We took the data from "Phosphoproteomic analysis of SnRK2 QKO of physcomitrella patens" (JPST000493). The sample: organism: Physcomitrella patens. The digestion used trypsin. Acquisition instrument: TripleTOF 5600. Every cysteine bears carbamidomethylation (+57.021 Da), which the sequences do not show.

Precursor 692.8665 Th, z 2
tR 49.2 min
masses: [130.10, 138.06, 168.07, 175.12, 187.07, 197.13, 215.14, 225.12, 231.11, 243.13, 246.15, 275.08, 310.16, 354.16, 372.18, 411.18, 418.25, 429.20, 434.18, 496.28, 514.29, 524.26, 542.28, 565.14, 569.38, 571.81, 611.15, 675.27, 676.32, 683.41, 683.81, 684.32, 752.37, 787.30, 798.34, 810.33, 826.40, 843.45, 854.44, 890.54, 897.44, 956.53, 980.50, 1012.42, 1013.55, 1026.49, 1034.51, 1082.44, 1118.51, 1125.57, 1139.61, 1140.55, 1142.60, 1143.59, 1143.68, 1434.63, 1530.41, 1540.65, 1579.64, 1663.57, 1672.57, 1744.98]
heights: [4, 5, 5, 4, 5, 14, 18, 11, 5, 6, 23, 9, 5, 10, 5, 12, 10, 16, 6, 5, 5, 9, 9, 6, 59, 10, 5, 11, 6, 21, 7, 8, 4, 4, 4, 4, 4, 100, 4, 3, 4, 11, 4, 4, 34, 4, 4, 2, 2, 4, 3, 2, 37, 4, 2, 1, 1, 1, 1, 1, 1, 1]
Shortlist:
1. ELEGICNPIIAR - 0.99
Mods: only the fixed ones
Elemental formula: C59H101N17O19S
Matched intensity: 71%
Bond coverage: 9 of 11
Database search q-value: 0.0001
Neutral mass: 1383.718 Da
Fragment assignments:
- y1+, 175.12
- internal EG, 187.07
- a2+, 215.14
- b2-H2O+, 225.12
- b2+, 243.13
- y2+, 246.15
- internal CN, 275.08
- b3-H2O+, 354.16
- b3+, 372.18
- b4-H2O+, 411.18
- b4+, 429.20
- b5-H2O+, 524.26
- b5+, 542.28
- y5+, 569.38
- y10++, 571.81
- y6+, 683.41
- b7-H2O+, 798.34
- y7+, 843.45
- y8+, 956.53
- y9+, 1013.55
- b9+, 1026.49
- y10-NH3+, 1125.57
- y10+, 1142.60